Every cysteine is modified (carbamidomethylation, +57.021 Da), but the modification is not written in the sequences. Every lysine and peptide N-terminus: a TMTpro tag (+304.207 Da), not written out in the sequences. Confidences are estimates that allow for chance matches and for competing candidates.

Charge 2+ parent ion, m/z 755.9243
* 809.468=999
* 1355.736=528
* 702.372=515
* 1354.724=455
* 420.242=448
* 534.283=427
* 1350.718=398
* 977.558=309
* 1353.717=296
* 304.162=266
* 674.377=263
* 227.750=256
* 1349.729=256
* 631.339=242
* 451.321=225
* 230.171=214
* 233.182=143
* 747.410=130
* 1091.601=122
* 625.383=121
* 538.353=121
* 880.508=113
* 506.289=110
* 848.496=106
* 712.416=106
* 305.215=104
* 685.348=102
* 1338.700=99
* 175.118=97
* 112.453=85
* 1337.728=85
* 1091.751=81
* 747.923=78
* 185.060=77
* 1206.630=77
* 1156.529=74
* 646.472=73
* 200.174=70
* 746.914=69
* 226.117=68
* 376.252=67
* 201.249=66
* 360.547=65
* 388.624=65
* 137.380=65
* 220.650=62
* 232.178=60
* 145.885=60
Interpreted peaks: whole tag 305.215, b1 420.242, y1 451.321, a2 506.289, b2 534.283, y2 538.353, y3 625.383, b3 631.339, a4 674.377, b4-17 685.348, b4 702.372, y4 712.416, p-18(2+) 746.914, p-17(2+) 747.410, y5 809.468, y6 880.508, y7 977.558, y8 1091.601
Assignment: DNPAPSSSK (high)
Modifications: only the fixed ones; Calculated mass: 1509.8284 Da; Precursor mass error: +3.7 ppm; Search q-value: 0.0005; Neutral mass: 1509.834 Da; Residues whose order the peaks leave open: none

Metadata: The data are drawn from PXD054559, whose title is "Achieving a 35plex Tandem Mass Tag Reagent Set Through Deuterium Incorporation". This sample is of Homo sapiens origin. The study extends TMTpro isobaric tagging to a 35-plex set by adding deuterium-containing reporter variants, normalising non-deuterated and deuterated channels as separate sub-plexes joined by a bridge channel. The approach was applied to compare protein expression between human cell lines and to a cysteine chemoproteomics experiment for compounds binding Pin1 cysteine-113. Cell lysis in 8 M urea/EPPS, reduction (TCEP), alkylation (iodoacetamide), chloroform-methanol precipitation, Lys-C/trypsin digestion, TMTpro/TMTproD labelling with bridge channel, pooling, Sep-Pak desalting; Orbitrap Exploris 480 / Eclipse LC-MS/MS. Sample details: material: cells. The proteins had been digested by trypsin. Which fragmentation method? HCD.